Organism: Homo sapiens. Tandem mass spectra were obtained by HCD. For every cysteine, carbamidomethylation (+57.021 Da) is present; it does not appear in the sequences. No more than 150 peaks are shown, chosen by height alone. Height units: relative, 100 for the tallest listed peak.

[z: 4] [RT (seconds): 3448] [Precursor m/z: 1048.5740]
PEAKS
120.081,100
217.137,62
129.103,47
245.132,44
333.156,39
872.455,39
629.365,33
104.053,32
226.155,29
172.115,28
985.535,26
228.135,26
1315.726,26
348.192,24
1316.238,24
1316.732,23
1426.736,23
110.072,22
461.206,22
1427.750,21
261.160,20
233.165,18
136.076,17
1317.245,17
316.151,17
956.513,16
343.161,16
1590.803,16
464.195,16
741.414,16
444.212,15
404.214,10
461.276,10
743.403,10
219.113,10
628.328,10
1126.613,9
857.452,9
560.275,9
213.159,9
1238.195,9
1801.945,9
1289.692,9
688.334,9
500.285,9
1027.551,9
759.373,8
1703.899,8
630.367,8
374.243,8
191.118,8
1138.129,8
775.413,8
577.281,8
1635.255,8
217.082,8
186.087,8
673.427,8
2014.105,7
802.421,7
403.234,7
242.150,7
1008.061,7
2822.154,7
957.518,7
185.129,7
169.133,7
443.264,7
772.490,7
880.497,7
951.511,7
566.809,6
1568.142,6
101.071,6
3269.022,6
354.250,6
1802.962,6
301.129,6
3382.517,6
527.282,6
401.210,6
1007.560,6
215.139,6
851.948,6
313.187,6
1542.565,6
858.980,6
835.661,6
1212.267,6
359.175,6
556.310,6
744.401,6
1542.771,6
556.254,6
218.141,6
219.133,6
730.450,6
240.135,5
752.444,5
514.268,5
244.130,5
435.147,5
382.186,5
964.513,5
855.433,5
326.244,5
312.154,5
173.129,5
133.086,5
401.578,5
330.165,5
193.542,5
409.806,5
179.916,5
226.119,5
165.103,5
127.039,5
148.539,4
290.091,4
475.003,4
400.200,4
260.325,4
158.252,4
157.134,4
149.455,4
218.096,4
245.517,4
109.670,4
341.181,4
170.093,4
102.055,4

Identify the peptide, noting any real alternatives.
MITDVQLAIFANMLGVSLFLLVVLYHYVAVNNPKKQE
ID confidence: confident

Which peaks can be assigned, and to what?
101.071 (immonium Q) | 102.055 (immonium E) | 104.053 (immonium M) | 110.072 (immonium H) | 120.081 (immonium F) | 136.076 (immonium Y) | 157.134 (internal LA-CO) | 185.129 (internal LA) | 186.087 (internal AN) | 191.118 (internal FA-CO) | 213.159 (internal LV) | 215.139 (internal IT) | 217.082 (internal TD) | 217.137 (a2) | 218.141 (a2 isotope) | 219.113 (internal FA) | 226.119 (internal GVS-H2O) | 226.155 (internal PK) | 228.135 (internal VQ) | 233.165 (internal IF-CO) | 242.150 (internal QL) | 244.130 (internal GVS) | 245.132 (b2) | 261.160 (internal IF) | 301.129 (internal YH) | 312.154 (internal ITD-H2O) | 313.187 (internal QLA) | 316.151 (internal TDV) | 326.244 (internal LLV) | 330.165 (internal ITD) | 333.156 (internal FAN) | 343.161 (internal DVQ) | 348.192 (internal SLF) | 354.250 (internal PKK) | 359.175 (internal NML) | 374.243 (internal LFL) | 400.200 (internal HYV) | 403.234 (internal AIFA) | 404.214 (y3) | 444.212 (internal TDVQ) | 461.206 (b4) | 461.276 (internal SLFL) | 464.195 (internal YHY) | 560.275 (b5) | 629.365 (y5) | 630.367 (y5 isotope) | 688.334 (b6) | 743.403 (y6) | 744.401 (y6 isotope) | 851.948 (y14 2+) | 855.433 (b8-NH3) | 857.452 (y7) | 872.455 (b8) | 956.513 (y8) | 957.518 (y8 isotope) | 985.535 (b9) | 1007.560 (y17 2+) | 1008.061 (y17 2+ isotope) | 1027.551 (y9) | 1126.613 (y10) | 1289.692 (y11) | 1315.726 (y23 2+) | 1316.238 (y23 2+ isotope) | 1316.732 (y23 2+ 2nd isotope) | 1317.245 (y23 2+ 3rd isotope) | 1426.736 (y12) | 1427.750 (y12 isotope) | 1801.945 (y15) | 1802.962 (y15 isotope) | 2014.105 (y17)

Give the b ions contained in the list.
b2, b4, b5, b6, b8 and b9.